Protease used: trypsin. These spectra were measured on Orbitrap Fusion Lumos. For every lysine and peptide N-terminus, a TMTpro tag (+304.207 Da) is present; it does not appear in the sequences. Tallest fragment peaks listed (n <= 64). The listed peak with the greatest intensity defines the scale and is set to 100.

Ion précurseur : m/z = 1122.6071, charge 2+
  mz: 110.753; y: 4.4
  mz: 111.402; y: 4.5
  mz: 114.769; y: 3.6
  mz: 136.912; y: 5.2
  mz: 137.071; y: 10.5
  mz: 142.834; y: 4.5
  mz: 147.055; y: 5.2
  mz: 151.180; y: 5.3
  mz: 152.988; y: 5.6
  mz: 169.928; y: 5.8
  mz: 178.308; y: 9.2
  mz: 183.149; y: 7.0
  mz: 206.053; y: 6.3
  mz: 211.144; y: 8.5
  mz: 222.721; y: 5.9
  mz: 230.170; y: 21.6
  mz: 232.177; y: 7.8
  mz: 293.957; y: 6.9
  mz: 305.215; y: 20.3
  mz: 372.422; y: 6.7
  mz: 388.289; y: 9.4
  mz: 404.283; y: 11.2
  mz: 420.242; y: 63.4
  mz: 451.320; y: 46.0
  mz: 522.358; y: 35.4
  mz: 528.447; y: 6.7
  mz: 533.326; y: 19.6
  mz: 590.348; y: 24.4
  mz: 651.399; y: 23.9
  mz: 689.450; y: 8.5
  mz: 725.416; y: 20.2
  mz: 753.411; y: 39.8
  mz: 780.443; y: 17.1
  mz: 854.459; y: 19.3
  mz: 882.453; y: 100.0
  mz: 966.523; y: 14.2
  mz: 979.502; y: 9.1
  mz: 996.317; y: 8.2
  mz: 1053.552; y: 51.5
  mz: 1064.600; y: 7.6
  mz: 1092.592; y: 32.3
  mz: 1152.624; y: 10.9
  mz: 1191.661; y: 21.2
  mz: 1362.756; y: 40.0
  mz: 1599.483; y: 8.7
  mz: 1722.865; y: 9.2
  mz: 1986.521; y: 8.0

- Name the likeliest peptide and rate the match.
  {"DLGYEPLVSWEEAK": "firm"}

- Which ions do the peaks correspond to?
  882.453 [b5], 420.242 [b1], 1053.552 [y6], 451.320 [y1], 1362.756 [y9], 753.411 [b4], 522.358 [y2], 1092.592 [b7], 590.348 [b3], 651.399 [y3], 1191.661 [b8], 305.215 [whole tag], 725.416 [a4], 533.326 [b2], 854.459 [a5], 780.443 [y4], 966.523 [y5], 1152.624 [y7], 1722.865 [b12], 979.502 [b6], 211.144 [int(PL)], 1064.600 [a7], 183.149 [int(PL-CO)]

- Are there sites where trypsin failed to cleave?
  No site was missed.

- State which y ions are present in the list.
  y1, y2, y3, y4, y5, y6, y7 and y9.

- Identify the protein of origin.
  3 beta-hydroxysteroid dehydrogenase/Delta 5-->4-isomerase type 2 (Hsd3b2, P26149), residues 337 to 350; the same sequence is also encoded elsewhere (other genes: 4).

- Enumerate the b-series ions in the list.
  b1, b2, b3, b4, b5, b6, b7, b8 and b12.